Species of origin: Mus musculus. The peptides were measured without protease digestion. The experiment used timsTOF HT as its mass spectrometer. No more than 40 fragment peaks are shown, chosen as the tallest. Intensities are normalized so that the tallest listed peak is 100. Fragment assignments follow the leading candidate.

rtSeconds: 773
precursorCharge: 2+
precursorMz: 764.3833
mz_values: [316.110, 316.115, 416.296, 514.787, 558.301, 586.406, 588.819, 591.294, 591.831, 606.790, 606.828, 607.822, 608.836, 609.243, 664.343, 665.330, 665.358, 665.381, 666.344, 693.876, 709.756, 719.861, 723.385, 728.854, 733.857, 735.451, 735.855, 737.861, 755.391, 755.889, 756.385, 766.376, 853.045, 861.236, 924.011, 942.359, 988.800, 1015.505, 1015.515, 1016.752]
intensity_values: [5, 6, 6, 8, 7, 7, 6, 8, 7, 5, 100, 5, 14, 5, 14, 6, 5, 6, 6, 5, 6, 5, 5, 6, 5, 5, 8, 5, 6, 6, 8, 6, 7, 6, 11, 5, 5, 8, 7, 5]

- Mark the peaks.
  316.115 is b3 | 416.296 is y3 | 514.787 is y9²⁺ | 558.301 is y10²⁺ | 586.406 is y5 | 606.828 is y11²⁺ | 664.343 is y12²⁺ | 719.861 is y13-H2O²⁺ | 728.854 is y13²⁺ | 942.359 is b9

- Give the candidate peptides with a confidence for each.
  AEDPSSSHMGIKIR, 99%

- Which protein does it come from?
  Seminal vesicle secretory protein 5 (Svs5, P30933), residues 30 to 43.